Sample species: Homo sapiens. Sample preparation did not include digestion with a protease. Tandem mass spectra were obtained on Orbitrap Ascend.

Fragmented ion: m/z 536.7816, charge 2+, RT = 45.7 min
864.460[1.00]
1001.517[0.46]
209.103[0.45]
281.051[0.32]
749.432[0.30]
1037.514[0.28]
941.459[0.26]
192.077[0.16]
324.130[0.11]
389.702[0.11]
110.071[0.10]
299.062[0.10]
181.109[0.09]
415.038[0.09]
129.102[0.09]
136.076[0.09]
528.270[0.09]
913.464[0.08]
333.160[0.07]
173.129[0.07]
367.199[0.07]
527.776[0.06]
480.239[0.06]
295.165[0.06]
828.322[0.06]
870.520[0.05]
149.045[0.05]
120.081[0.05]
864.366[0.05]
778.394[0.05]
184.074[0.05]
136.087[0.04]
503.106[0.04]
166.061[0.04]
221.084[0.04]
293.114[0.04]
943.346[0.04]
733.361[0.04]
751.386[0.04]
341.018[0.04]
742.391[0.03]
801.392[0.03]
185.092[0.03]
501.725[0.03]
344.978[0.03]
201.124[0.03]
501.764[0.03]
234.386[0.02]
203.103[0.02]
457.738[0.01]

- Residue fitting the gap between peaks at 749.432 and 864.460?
  The gap is 115.028, which matches aspartate (D), residue mass 115.027.

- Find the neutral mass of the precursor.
  Take the m/z, subtract 1.00728, multiply what remains by 2, and you get 1071.549 Da.

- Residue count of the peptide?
  Length: 9 residues.

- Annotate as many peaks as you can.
  y2 295.165
y6 749.432
y7 864.460
y8 1001.517
b2 209.103
b3 324.130
b6^2 333.160
b7 778.394
b7^2 389.702
b8 941.459
a2 181.109
a8 913.464
prec-H2O^2 527.776
prec-NH3^2 528.270
imm H 110.071
imm Y 136.076

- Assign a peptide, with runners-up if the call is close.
  AHDGQRIYI - 0.99

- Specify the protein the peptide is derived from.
  Kelch domain-containing protein 10 (KLHDC10, Q6PID8), residues 266 to 274.

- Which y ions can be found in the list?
  y2, y6, y7 and y8.

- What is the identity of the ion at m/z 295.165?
  Ion y2 is the peak at m/z 295.165: the last 2 residues (YI), charge 1+.

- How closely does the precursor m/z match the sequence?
  Against the calculated m/z of 536.7803, the error is +2.3 ppm.